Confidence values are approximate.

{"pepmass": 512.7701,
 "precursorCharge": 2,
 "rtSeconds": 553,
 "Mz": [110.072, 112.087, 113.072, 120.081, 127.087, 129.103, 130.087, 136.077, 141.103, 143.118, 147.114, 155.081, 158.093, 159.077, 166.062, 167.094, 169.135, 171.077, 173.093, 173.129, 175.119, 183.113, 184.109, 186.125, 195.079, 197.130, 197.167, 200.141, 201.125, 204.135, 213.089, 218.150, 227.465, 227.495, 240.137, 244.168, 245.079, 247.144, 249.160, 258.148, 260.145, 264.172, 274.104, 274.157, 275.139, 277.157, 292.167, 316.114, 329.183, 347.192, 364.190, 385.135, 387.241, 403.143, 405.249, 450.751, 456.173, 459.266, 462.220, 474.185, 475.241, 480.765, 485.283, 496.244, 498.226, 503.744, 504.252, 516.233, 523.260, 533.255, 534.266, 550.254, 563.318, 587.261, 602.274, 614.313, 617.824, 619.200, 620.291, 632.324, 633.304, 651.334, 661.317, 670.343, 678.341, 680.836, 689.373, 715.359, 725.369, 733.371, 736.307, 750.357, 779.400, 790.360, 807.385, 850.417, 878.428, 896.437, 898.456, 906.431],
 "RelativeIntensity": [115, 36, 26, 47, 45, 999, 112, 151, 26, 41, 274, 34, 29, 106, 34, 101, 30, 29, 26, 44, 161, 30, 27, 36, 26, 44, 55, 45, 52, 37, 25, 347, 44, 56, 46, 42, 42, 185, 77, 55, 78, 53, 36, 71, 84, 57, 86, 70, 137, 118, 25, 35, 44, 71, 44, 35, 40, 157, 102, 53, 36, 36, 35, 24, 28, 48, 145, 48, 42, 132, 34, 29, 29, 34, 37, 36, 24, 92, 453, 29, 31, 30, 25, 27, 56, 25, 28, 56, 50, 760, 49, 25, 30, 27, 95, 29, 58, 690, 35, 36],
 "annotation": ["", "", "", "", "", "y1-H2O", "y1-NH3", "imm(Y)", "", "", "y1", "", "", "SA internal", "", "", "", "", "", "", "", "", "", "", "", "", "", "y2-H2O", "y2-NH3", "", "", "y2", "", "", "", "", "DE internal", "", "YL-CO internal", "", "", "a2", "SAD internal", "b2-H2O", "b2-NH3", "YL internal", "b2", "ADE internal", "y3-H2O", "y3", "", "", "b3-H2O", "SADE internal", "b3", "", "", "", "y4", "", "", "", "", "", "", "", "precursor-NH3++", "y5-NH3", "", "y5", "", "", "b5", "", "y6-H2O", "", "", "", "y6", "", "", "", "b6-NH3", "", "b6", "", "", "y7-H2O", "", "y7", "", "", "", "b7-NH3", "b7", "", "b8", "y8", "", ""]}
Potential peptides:
1. KYLSADEAK [very strong]
Precursor error: +1.9 ppm
Bonds covered: 8 of 8
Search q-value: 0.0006

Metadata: Protease: trypsin. The peptide ions were fragmented by HCD; the mass spectrometer was Q Exactive HF.